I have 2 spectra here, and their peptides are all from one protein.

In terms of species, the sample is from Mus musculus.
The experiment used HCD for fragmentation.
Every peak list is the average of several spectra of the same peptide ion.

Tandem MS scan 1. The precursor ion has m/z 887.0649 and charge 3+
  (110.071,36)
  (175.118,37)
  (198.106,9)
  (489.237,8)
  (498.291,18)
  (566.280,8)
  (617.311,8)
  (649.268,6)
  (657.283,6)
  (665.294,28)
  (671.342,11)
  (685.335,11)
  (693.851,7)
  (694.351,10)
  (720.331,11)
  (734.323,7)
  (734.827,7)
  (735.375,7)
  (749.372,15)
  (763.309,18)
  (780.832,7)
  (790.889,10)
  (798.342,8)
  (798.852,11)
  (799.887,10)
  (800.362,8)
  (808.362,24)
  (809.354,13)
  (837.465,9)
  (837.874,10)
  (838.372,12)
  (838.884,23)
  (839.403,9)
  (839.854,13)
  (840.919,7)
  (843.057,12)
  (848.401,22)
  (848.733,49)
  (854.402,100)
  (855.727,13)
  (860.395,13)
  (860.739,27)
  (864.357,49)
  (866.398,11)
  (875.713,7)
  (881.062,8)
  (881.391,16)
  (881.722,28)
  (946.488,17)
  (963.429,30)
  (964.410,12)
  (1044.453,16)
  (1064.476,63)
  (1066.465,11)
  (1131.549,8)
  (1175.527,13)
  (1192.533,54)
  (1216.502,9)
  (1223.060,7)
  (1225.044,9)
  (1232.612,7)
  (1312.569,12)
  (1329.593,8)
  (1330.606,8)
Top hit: [+144.1021]-RQS[+79.9663]GLYDGQTHQTVTNC[+57.0215]AQDR
Certainty: almost certain, 99%
Next best: -
Annotated peaks: 175.118 = y(1)+, 489.237 = y(4)+, 649.268 = y(5)+, 763.309 = y(6)+, 864.357 = y(7)+, 963.429 = y(8)+, 1064.476 = y(9)+, 1192.533 = y(10)+, 1329.593 = y(11)+, 665.294 = y(11)++, 808.362 = y(14)++, 1044.453 = b(7)+, 1330.606 = b(10)+, 734.323 = b(11)++, 798.342 = b(12)++, 1175.527 = y(10)-NH3+, 498.291 = b(3)-H3PO4+, 946.488 = b(7)-H3PO4+, 1131.549 = b(9)-H3PO4+, 566.280 = b(9)-H3PO4++, 1232.612 = b(10)-H3PO4+, 1312.569 = b(10)-H2O+, 657.283 = b(10)-NH3++, 685.335 = b(11)-H3PO4++, 799.887 = b(13)-H3PO4++, 839.854 = b(13)-H2O++, 854.402 = p-H3PO4+++, 881.062 = p-H2O+++, 881.391 = p-NH3+++, 110.071 = imm H, 734.827 = b(11)++ iso1, 798.852 = b(12)++ iso1, 881.722 = p-NH3+++ iso1

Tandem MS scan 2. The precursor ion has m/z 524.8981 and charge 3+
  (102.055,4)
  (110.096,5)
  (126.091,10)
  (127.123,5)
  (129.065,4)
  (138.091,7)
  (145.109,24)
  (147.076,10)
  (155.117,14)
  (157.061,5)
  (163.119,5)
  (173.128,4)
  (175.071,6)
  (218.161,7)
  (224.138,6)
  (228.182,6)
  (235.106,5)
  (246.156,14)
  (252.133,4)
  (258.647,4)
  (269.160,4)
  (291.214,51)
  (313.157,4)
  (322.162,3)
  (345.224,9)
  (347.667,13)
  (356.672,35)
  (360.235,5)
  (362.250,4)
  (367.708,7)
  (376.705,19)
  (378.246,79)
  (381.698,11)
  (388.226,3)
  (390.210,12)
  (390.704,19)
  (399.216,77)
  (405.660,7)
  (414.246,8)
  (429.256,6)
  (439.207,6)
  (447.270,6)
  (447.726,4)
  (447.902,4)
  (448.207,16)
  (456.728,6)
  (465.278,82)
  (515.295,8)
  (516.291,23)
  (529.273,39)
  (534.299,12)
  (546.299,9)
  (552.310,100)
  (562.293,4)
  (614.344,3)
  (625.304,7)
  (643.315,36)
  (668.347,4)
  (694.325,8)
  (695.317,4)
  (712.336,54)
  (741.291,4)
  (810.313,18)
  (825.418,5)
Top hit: [+144.1021]-TVS[+79.9663]DNS[+79.9663]LSSSK[+144.1021]
Certainty: almost certain, 99%
Next best: -
Annotated peaks: 291.214 = y(1)+, 378.246 = y(2)+, 465.278 = y(3)+, 552.310 = y(4)+, 246.156 = b(1)+, 345.224 = b(2)+, 741.291 = b(5)+, 360.235 = y(2)-H2O+, 447.270 = y(3)-H2O+, 224.138 = y(3)-H2O++, 534.299 = y(4)-H2O+, 367.708 = y(6)-H3PO4++, 414.246 = b(3)-H3PO4+, 529.273 = b(4)-H3PO4+, 643.315 = b(5)-H3PO4+, 810.313 = b(6)-H3PO4+, 218.161 = a(1)+, 147.076 = int. SS-CO, 157.061 = int. SS-H2O, 175.071 = int. SS, 145.109 = intact tag

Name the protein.
Formin-binding protein 1 (Fnbp1, Q80TY0).

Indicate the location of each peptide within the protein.
TVSDNSLSSSK (294-304), RQSGLYDGQTHQTVTNCAQDR (494-514).

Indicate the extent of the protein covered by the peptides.
The sequence coverage is 32 of 616 residues, equal to 5%.